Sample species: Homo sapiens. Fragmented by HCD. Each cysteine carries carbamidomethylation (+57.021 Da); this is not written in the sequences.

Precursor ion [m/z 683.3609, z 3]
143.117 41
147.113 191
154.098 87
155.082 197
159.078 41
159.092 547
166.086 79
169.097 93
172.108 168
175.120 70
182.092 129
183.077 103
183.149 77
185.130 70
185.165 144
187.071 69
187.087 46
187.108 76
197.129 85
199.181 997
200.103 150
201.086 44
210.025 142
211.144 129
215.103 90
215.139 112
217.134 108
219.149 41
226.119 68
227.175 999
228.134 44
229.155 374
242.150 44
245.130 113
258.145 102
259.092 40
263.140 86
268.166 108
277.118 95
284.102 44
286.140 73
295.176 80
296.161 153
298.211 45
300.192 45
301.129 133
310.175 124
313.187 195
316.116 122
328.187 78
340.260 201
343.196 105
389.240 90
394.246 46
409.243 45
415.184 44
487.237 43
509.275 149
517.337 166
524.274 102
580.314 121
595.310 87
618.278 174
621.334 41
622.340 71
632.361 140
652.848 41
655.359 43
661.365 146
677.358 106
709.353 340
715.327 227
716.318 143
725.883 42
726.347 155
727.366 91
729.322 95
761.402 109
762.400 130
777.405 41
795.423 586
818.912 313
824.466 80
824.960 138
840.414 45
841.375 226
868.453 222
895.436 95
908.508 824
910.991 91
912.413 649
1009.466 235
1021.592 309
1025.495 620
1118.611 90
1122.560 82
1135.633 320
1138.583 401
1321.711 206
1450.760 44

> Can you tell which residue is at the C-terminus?
The residue is lysine (K).

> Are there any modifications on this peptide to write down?
Nope.

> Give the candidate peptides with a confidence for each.
QAIVDAEWNILYDKLEK - high, 99%

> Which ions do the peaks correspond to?
147.11 [y1] | 159.08 [internal-DA-CO] | 159.09 [immonium W] | 172.11 [a2] | 182.09 [b2-H2O] | 183.08 [b2-NH3] | 185.13 [internal-AI] | 187.07 [internal-DA] | 187.11 [internal-VD-CO] | 199.18 [internal-IL-CO] | 200.10 [b2] | 201.09 [internal-AE] | 215.10 [internal-VD] | 227.18 [internal-IL] | 228.13 [internal-NI] | 258.15 [y2-H2O] | 286.14 [internal-VDA] | 295.18 [b3-H2O] | 296.16 [b3-NH3] | 301.13 [internal-WN] | 313.19 [b3] | 316.12 [internal-DAE] | 328.19 [internal-IVD] | 389.24 [y3] | 394.25 [b4-H2O] | 415.18 [internal-VDAE] | 509.28 [b5-H2O] | 517.34 [y4] | 580.31 [b6-H2O] | 632.36 [y5] | 652.85 [y10-NH3^2] | 661.37 [y10^2] | 677.36 [parent-H2O^3] | 709.35 [b7-H2O] | 725.88 [y11^2] | 727.37 [b7] | 761.40 [y12^2] | 777.41 [y6-H2O] | 795.42 [y6] | 818.91 [y13^2] | 868.45 [y14^2] | 895.44 [b8-H2O] | 908.51 [y7] | 1009.47 [b9-H2O] | 1021.59 [y8] | 1118.61 [y9-NH3] | 1122.56 [b10-H2O] | 1135.63 [y9] | 1321.71 [y10] | 1450.76 [y11]